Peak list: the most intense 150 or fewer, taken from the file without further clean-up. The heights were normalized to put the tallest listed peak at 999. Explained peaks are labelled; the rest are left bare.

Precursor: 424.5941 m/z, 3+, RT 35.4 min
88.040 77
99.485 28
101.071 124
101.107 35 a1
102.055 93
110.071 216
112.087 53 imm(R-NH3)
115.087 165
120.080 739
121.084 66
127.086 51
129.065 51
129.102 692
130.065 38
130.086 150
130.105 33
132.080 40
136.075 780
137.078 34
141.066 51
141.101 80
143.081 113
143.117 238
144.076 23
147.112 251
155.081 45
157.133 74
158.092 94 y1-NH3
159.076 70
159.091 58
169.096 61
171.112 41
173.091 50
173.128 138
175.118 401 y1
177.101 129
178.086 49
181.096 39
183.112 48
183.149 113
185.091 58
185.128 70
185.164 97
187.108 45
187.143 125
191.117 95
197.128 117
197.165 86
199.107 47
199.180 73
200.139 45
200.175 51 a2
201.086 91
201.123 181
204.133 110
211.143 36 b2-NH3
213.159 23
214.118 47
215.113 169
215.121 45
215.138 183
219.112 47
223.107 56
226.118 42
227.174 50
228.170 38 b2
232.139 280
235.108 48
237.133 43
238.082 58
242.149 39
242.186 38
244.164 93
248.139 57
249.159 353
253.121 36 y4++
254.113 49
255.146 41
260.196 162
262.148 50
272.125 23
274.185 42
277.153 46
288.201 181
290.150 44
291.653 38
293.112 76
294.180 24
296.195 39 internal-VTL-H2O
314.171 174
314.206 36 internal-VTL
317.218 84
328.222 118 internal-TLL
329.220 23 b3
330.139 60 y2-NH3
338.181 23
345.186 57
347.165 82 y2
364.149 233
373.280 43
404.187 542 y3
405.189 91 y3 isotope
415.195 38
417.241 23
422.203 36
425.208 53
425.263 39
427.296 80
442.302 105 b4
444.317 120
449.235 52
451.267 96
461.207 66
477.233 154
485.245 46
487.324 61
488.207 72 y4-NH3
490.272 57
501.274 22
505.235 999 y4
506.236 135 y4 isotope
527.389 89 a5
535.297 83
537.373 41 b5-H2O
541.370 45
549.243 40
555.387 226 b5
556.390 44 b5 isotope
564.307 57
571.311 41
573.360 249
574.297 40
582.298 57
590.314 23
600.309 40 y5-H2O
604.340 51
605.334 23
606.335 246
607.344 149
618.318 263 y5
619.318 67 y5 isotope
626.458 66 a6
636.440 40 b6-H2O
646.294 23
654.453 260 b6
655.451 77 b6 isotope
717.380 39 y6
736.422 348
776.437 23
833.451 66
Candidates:
#1 KVTLLVITGD[Carbamidomethyl]R (likely, 75%)
#2 other (long shot, 25%)
Precursor neutral mass: 1270.760 Da

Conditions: Derived from Phaeodactylum tricornutum. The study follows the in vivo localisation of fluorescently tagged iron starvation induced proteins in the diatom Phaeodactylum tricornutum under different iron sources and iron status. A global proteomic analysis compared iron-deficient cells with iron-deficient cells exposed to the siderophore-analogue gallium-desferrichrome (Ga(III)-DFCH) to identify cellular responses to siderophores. Sample details: material: cells. Peptides were produced with trypsin as the protease. Acquisition was done on Q Exactive Plus.